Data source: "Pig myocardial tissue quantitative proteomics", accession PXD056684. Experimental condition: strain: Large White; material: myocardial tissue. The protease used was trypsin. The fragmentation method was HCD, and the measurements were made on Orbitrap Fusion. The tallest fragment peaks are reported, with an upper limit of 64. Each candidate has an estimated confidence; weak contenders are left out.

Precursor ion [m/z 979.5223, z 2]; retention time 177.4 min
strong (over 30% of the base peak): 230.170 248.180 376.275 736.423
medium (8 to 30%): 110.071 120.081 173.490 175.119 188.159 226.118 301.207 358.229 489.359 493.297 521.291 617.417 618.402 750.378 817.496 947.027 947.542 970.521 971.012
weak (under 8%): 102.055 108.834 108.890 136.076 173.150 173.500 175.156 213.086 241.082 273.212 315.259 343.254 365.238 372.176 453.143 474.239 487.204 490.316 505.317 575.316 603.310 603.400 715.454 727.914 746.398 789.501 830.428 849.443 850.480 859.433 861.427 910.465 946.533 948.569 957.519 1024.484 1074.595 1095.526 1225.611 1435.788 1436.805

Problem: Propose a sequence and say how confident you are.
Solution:
1. (ac)-SELDQLRQEAEQLK(tmt): 99%

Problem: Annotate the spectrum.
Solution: 376.275 [y1]; 489.359 [y2]; 617.417 [y3]; 817.496 [y5]; 946.533 [y6]; 1074.595 [y7]; 736.423 [y10 2+]; 850.480 [y12 2+]; 372.176 [b3]; 487.204 [b4]; 727.914 [y10-NH3 2+]; 241.082 [b2-H2O]; 102.055 [a1]; 970.521 [precursor-H2O 2+]; 971.012 [precursor-NH3 2+]; 230.170 [tag ion]

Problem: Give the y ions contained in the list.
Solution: y1, y2, y3, y5, y6, y7, y10 and y12.

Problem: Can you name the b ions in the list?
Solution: b3 and b4.